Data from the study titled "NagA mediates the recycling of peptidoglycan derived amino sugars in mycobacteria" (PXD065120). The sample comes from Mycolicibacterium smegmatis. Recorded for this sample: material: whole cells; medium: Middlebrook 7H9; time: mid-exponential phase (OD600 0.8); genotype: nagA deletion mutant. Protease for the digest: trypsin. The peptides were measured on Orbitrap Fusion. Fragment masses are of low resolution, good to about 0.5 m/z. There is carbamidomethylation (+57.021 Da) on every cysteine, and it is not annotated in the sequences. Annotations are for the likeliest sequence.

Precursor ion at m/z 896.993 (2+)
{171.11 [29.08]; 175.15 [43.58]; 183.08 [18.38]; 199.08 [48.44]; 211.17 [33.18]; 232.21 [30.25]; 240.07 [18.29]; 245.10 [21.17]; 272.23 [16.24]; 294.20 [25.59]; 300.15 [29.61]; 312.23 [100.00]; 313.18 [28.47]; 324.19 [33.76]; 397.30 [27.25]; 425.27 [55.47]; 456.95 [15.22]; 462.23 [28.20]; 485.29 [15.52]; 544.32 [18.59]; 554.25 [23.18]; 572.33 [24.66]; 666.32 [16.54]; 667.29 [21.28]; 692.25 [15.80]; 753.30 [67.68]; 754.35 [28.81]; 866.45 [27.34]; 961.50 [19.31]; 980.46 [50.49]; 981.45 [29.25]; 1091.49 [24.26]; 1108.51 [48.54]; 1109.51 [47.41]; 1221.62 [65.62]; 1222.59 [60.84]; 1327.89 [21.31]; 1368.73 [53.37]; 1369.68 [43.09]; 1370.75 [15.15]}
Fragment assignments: 175.15 (y1), 232.21 (y2), 462.23 (y4), 666.32 (y6), 753.30 (y7), 866.45 (y8), 980.46 (y9), 1108.51 (y10), 1221.62 (y11), 1368.73 (y12), 199.08 (b2), 312.23 (b3), 425.27 (b4), 572.33 (b5), 1091.49 (y10-NH3), 294.20 (b3-H2O), 554.25 (b5-H2O), 667.29 (b6-H2O), 171.11 (a2), 397.30 (a4), 544.32 (a5), 754.35 (y7 iso1), 981.45 (y9 iso1), 1222.59 (y11 iso1), 1369.68 (y12 iso1)
Suggested sequence: TPLLFLQNISGFMVGR, near certain
Modified residues: none
Elemental formula: C83H133N21O21S
Cleavages seen: 12 of 15
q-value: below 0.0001
Species: Mycolicibacterium smegmatis
Precursor neutral mass: 1791.971 Da